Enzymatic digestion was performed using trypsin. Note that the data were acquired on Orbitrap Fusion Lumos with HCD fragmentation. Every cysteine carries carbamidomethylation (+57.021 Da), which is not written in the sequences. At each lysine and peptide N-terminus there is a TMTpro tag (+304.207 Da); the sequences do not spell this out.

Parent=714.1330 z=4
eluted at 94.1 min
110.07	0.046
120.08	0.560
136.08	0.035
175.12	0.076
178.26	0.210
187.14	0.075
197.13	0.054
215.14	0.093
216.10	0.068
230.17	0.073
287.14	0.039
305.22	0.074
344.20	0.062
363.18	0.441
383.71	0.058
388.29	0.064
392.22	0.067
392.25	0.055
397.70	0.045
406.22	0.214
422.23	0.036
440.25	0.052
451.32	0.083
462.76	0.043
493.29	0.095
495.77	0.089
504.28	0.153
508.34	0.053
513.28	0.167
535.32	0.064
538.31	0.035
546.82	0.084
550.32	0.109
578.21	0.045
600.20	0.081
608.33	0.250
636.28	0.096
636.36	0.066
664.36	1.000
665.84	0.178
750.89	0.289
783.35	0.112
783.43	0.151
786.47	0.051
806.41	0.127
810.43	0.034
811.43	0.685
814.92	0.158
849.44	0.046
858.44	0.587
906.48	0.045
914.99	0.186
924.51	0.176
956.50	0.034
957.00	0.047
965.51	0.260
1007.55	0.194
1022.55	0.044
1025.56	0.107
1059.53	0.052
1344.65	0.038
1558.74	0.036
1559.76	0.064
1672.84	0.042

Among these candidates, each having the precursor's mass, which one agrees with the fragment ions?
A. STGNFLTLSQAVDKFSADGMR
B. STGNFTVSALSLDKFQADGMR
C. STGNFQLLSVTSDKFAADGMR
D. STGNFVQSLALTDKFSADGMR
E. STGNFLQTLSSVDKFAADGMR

A

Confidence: firm, 99%
Fragment assignments:
ion	m/z
y1	175.12
y3	363.18
y6	636.28
y7	783.35
y8++	608.33
y9++	665.84
y11++	750.89
y12++	814.92
y13++	858.44
y14++	914.99
y15++	965.51
b1	392.25
b2	493.29
b3	550.32
b4	664.36
b5	811.43
b6	924.51
b7	1025.56
y12-NH3++	806.41
y13-H2O++	849.44
y15-H2O++	956.50
y15-NH3++	957.00
b7-H2O	1007.55
a4	636.36
a5	783.43
internal LT-CO	187.14
internal LT-H2O	197.13
internal LT	215.14
internal SQ	216.10
internal SQA	287.14
immonium F	120.08
intact tag	305.22